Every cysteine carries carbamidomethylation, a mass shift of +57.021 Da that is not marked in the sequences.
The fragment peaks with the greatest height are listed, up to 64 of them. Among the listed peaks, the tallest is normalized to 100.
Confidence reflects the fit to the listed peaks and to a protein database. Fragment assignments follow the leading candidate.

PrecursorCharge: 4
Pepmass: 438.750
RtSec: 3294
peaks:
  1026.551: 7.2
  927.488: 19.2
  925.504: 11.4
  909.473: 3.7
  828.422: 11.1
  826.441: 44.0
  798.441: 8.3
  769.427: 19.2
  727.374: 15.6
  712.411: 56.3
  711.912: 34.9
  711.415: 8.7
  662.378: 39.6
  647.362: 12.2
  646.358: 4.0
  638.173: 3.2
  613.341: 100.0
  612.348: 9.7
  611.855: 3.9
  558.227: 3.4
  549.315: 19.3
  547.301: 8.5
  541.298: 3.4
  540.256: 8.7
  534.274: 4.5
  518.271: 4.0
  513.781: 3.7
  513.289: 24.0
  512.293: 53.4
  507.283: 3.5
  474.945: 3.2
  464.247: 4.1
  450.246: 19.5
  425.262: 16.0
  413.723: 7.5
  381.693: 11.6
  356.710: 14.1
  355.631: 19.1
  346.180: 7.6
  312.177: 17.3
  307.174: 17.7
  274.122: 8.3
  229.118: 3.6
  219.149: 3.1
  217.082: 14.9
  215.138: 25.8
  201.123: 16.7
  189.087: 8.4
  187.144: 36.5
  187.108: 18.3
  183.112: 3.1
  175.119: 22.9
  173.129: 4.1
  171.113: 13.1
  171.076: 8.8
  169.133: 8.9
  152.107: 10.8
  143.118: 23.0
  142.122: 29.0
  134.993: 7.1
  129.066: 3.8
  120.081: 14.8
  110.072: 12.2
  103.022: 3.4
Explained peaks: 175.12: y1, 312.18: y2, 425.26: y3, 512.29: y4, 613.34: y5, 307.17: y5(2+), 712.41: y6, 356.71: y6(2+), 611.86: y11(2+), 662.38: y12(2+), 711.91: y13(2+), 474.95: y13(3+), 769.43: y14(2+), 513.29: y14(3+), 215.14: b2, 187.14: a2, 171.08: int. TS-H2O, 173.13: int. VT-CO, 183.11: int. VT-H2O, 189.09: int. TS, 201.12: int. VT, 217.08: int. TN[Deamidated], 110.07: immonium H
Candidate peptides: {"LTN[Deamidated]VTRPTGVVTSLHR": 0.98}
Molecular formula: C75H130N24O24
Theoretical neutral mass: 1750.9690 Da
Bond coverage: 10 of 15
Protein's organism: Homo sapiens
Precursor neutral mass: 1750.971 Da
Order not shown by the fragments: L1-T2, R6-V10

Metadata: Species sampled: Homo sapiens. Digested with trypsin. Fragment ions were generated by HCD.